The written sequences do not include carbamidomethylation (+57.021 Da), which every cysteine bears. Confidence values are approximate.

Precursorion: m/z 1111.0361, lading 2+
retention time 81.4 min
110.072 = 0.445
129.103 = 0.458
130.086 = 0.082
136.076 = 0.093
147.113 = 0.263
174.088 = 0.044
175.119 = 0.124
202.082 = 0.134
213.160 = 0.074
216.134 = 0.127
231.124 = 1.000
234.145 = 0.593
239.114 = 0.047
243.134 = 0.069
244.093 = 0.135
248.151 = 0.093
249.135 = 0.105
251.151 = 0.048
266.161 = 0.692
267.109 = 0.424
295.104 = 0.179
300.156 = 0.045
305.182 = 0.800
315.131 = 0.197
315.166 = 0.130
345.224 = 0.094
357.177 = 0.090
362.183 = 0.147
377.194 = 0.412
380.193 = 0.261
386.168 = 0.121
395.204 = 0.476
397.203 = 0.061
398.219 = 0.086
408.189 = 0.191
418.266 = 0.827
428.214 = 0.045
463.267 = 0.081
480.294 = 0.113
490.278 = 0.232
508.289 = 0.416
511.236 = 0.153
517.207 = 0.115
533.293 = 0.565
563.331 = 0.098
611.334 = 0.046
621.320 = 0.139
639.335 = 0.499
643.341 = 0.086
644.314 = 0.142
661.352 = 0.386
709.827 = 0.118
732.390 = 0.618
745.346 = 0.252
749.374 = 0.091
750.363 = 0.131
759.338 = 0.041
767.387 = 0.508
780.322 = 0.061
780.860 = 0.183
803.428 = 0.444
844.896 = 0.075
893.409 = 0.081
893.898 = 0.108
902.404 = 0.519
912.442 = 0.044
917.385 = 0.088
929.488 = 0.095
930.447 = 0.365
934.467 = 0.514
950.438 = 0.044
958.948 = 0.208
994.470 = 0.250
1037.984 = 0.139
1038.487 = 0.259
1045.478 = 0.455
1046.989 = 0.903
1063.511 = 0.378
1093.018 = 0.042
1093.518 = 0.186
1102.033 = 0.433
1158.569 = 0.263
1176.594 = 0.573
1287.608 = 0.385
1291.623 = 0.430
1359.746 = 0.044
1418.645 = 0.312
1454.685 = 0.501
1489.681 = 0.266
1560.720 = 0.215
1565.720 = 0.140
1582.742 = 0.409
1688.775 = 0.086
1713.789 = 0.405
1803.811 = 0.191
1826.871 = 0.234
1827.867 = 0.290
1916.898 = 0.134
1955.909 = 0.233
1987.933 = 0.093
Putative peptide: KHELMQYDLEMAAQDLASK (very strong)
Theoretical neutral mass: 2220.0555 Da
Cleavages seen: 18 of 18
Observed mass: 2220.058 Da
Marked peaks: {"y(18) 2+": 1046.989, "y(4)": 418.266, "y(3)": 305.182, "b(2)": 266.161, "y(7)": 732.390, "y(2)": 234.145, "y(11)": 1176.594, "y(5)": 533.293, "b(15) 2+": 902.404, "y(9)": 934.467, "b(6)": 767.387, "y(13)": 1454.685, "b(5)": 639.335, "b(3)": 395.204, "y(1)-H2O": 129.103, "b(8)": 1045.478, "H immonium": 110.072, "y(8)": 803.428, "prec-H2O 2+": 1102.033, "y(12)": 1291.623, "int(HE)": 267.109, "b(4)": 508.289, "b(3)-H2O": 377.194, "y(14)": 1582.742, "y(15)": 1713.789, "y(6)": 661.352, "b(10)": 1287.608, "y(10)": 1063.511, "b(7)": 930.447, "b(11)": 1418.645, "y(16) iso1": 1827.867, "b(12)": 1489.681, "b(9)": 1158.569, "y(1)": 147.113, "int(HEL)": 380.193, "b(18) 2+ iso1": 1038.487, "b(12) 2+": 745.346, "b(17) 2+": 994.470, "y(16)": 1826.871, "y(17)": 1955.909, "b(4)-H2O": 490.278, "b(13)": 1560.720, "b(16) 2+": 958.948, "int(AQD)": 315.131, "b(15)": 1803.811, "b(13) 2+": 780.860, "int(HELM)": 511.236, "int(HEL-H2O)": 362.183, "y(14)-NH3": 1565.720, "b(5)-H2O": 621.320, "b(18) 2+": 1037.984, "int(QD)": 244.093, "b(16)": 1916.898, "b(6)-NH3": 750.363, "y(2)-H2O": 216.134, "int(AAQD)": 386.168, "b(11) 2+": 709.827, "a(4)": 480.294, "b(15)-NH3 2+": 893.898, "b(2)-NH3": 249.135, "b(2)-H2O": 248.151, "Y immonium": 136.076, "b(17)": 1987.933, "b(6)-H2O": 749.374, "int(QDL)": 357.177, "b(14)": 1688.775, "y(6)-H2O": 643.341, "y(1)-NH3": 130.086, "b(15)-H2O 2+": 893.409, "b(14) 2+": 844.896, "int(EL)": 243.134, "int(HE-CO)": 239.114, "a(5)": 611.334, "int(DLA)": 300.156, "int(AQDL)": 428.214, "b(7)-H2O": 912.442, "b(16)-NH3 2+": 950.438}

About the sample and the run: Source species: Homo sapiens. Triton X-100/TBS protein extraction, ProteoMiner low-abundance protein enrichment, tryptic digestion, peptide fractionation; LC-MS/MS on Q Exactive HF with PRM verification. Sample conditions: material: bladder tissue; method: LC-MS/MS, Q Exactive HF. Digestion: trypsin. Acquired with HCD fragmentation.